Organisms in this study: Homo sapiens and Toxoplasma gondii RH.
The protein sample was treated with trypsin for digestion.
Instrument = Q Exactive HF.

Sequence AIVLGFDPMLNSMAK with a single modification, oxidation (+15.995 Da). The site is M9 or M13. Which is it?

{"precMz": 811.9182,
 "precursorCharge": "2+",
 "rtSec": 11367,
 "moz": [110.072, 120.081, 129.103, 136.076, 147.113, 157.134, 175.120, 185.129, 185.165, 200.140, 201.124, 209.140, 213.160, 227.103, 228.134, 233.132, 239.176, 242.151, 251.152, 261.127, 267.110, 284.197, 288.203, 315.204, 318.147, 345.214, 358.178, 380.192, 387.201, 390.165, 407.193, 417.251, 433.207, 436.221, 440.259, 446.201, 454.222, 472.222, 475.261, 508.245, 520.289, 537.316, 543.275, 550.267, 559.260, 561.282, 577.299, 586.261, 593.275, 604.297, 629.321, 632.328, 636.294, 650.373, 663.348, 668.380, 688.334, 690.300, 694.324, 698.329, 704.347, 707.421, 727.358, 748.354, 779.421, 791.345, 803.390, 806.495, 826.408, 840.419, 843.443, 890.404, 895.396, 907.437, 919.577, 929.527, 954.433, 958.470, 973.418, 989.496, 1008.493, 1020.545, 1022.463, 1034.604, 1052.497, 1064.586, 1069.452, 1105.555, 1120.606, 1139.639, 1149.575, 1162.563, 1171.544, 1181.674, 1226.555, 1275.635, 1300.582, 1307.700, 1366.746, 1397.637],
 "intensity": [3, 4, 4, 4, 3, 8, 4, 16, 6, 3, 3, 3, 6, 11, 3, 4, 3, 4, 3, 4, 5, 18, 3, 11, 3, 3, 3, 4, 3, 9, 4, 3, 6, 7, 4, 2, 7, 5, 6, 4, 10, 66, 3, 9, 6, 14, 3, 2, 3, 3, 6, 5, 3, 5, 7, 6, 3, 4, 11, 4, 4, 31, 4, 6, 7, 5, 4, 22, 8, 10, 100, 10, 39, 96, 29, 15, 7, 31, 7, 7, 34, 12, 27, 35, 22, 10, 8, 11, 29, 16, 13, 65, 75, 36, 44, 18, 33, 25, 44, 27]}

On the basis of y4 at 436.221, y5 at 550.267 and y6 at 663.348, the site that fits is M9, not M13. The modification sits at M9, so the peptide is AIVLGFDPM(+15.99)LNSMAK.

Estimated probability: 99%
Fragment assignments: 120.081 Imm-F | 129.103 y1-H2O | 147.113 y1 | 157.134 a2 | 185.129 b2 | 200.140 y2-H2O | 201.124 y2-NH3 | 284.197 b3 | 436.221 y4 | 454.222 y8 2+ | 550.267 y5 | 663.348 y6 | 843.443 y8-CH4SO | 890.404 y8-NH3 | 907.437 y8 | 958.470 y9-CH4SO | 1022.463 y9 | 1162.563 y11-CH4SO | 1226.555 y11 | 1275.635 y12-CH4SO